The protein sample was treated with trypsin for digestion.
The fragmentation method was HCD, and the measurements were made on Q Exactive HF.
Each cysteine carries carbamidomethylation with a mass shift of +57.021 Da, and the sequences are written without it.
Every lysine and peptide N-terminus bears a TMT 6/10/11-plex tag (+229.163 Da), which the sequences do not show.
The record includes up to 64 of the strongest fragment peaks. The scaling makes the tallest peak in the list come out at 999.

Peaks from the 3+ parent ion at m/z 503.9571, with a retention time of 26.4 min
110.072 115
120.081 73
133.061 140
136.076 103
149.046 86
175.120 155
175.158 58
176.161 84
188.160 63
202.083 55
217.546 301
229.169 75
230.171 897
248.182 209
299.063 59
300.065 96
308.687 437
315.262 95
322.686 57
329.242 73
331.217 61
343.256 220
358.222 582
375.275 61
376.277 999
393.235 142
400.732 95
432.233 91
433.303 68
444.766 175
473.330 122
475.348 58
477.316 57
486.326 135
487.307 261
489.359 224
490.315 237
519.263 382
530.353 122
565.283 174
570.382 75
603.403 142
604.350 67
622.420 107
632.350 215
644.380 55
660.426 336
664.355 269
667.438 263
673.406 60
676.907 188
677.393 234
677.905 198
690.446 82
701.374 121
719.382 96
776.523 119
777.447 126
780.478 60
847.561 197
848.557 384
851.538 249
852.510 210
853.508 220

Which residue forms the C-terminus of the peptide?
Lysine, i.e. K.

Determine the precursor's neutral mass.
A neutral mass of 1508.849 Da follows from (m/z − 1.00728) × 3.

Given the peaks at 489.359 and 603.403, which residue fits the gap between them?
Spacing 114.044 -> asparagine (N), residue mass 114.043.

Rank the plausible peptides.
SDSISTSNIK - very high, 99%

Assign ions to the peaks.
230.17 cleaved tag; 376.28 y1; 432.23 b2; 487.31 y7-H2O++; 489.36 y2; 519.26 b3; 603.40 y3; 604.35 a4; 632.35 b4; 673.41 y4-NH3; 690.45 y4; 701.37 b5-H2O; 719.38 b5

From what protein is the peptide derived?
Nuclear cap-binding protein subunit 3 (Ncbp3, D3ZXL5), residues 437 to 446.

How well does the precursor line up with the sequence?
Calculated m/z: 503.9557; error: +2.8 ppm.

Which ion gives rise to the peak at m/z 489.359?
For m/z 489.359, the assignment is y2: the last 2 residues (IK), charge 1+.

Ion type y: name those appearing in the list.
y1, y2, y3 and y4.